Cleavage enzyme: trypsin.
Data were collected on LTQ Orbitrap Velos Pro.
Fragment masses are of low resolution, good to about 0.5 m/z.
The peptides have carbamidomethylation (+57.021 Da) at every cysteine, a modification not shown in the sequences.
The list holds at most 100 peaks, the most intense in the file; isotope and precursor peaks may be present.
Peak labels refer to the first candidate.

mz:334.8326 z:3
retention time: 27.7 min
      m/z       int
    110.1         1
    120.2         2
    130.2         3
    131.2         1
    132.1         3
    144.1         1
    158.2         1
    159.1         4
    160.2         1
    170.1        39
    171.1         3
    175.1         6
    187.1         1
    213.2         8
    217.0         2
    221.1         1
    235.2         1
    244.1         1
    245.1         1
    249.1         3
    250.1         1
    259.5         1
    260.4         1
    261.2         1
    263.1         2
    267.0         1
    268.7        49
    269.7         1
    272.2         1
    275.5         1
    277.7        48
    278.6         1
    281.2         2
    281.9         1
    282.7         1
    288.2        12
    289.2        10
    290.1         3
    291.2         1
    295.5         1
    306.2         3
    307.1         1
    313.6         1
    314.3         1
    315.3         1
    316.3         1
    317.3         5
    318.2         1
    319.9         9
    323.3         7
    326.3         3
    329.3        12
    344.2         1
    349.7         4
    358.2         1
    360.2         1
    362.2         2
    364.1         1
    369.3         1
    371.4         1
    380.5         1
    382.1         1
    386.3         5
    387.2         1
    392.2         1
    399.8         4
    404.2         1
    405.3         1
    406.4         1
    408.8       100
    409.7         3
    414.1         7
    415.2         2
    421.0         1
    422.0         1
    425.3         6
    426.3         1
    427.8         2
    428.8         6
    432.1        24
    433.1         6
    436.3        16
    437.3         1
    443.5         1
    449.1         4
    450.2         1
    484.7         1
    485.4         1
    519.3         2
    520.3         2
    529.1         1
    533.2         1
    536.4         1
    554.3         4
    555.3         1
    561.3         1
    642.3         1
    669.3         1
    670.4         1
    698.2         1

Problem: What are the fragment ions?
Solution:
* 175.1 = y1+ +R
* 288.2 = y2+ +I
* 425.3 = y3+ +H
* 213.2 = y3++
* 554.3 = y4+ +E
* 277.7 = y4++
* 408.8 = y6++ +FD
* 449.1 = b3+ +WFD
* 268.7 = y4-H2O++
* 432.1 = b3-NH3+
* 306.2 = a2+
* 426.3 = y3+ 13C
* 433.1 = b3-NH3+ 13C
* 450.2 = b3+ 13C
* 555.3 = y4+ 13C

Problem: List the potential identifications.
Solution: WFDEHIR
P(correct): 0.99

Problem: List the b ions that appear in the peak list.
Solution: b3.